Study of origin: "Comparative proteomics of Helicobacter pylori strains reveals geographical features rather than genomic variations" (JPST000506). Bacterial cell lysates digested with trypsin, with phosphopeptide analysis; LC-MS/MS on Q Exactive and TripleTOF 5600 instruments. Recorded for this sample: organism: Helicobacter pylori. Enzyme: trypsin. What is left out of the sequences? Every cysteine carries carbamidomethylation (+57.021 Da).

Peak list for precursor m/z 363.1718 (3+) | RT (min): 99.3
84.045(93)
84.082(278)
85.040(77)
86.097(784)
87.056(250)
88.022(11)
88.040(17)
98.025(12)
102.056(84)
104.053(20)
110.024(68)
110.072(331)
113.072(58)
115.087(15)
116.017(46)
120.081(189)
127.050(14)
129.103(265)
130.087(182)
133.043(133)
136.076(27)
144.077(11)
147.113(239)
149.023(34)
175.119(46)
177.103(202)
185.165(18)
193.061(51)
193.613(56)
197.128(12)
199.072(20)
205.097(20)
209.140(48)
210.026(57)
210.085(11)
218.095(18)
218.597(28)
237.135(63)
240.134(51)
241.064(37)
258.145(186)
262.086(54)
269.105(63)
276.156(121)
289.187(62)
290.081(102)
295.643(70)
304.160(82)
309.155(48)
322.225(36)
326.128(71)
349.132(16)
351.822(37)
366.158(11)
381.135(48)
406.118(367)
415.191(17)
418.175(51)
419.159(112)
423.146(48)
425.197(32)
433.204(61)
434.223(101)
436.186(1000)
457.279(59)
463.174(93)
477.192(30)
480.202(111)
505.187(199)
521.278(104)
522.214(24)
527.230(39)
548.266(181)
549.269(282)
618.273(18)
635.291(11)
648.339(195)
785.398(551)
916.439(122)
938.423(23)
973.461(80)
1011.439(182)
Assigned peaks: {"147.113": "y1 +K", "276.156": "y2 +E", "436.186": "y3 +C", "218.597": "y3 2+", "549.269": "y4 +I", "648.339": "y5 +V", "785.398": "y6 +H", "916.439": "y7 +M", "973.461": "y8 +G", "129.103": "y1-H2O", "130.087": "y1-NH3", "258.145": "y2-H2O", "418.175": "y3-H2O", "419.159": "y3-NH3", "210.085": "y3-NH3 2+", "423.146": "b4-NH3", "522.214": "b5-NH3", "87.056": "a1", "144.077": "a2", "209.140": "internal HV-CO", "237.135": "internal HV", "262.086": "internal CE-CO", "269.105": "internal MH", "290.081": "internal CE", "326.128": "internal GMH", "425.197": "internal GMHV", "84.045": "Imm-E-H2O", "84.082": "Imm-K-NH3", "86.097": "Imm-L/I", "102.056": "Imm-E", "104.053": "Imm-M", "110.072": "Imm-H", "133.043": "Imm-C(cam)"}
Best candidate: NGMHVICEK (confident)
Mass error: -1.3 ppm; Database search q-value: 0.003; Measured neutral mass: 1086.494 Da; Order not fixed by the main ion series: none